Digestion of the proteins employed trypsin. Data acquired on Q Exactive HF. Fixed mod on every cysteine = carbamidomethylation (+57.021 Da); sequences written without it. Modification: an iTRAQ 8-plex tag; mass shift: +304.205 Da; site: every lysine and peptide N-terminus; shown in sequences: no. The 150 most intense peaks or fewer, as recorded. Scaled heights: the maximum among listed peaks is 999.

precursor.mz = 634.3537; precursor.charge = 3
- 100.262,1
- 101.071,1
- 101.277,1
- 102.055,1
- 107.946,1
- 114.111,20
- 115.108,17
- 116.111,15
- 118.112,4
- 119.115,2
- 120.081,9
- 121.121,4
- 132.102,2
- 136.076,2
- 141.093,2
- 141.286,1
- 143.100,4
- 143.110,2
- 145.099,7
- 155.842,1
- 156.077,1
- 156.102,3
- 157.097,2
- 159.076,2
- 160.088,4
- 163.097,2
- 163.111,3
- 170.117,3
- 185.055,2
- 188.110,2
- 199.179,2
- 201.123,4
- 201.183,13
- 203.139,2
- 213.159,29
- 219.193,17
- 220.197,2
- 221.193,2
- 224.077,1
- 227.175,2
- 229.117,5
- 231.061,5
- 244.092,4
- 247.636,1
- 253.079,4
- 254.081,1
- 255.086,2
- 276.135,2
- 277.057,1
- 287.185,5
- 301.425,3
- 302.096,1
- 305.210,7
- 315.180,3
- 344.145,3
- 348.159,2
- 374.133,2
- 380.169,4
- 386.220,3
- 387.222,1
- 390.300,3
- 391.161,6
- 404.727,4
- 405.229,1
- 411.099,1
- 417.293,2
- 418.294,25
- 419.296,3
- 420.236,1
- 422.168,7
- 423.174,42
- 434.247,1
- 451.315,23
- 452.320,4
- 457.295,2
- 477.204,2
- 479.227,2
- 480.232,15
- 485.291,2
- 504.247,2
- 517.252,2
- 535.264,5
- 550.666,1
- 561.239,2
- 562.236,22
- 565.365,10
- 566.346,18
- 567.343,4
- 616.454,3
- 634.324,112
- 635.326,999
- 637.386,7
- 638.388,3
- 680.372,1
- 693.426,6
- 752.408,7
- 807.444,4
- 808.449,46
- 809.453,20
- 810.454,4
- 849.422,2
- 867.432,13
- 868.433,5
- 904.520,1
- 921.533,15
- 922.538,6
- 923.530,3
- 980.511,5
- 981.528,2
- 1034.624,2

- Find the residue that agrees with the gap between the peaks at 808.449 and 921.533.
  The match is leucine or isoleucine (L/I): gap 113.084, residue mass 113.084.

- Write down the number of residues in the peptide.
  Number of residues: 11.

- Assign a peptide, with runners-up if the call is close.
  LFQDIIDDADK - high, 99%

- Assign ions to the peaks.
  b4+ 808.449, b1+ 418.294, y1+ 451.315, reporter ion 114.111, b4+ iso1 809.453, y2+ 566.346, reporter ion 115.108, reporter ion 116.111, b5+ 921.533, y5+ 867.432, b2+ 565.365, y4+ 752.408, intact tag 305.210, y3+ 637.386, b5+ iso1 922.538, b3+ 693.426, int. FQD 391.161, y6+ 980.511, y5+ iso1 868.433, reporter ion 118.112, reporter ion 121.121, b4+ iso2 810.454, y1+ iso1 452.320, b1+ iso1 419.296, a1+ 390.300, int. IDD 344.145, y3+ iso1 638.388, int. FQDI 504.247, y5-H2O+ 849.422, reporter ion 119.115, b6+ 1034.624, imm(Q) 101.071, int. DDA 302.096, b5-NH3+ 904.520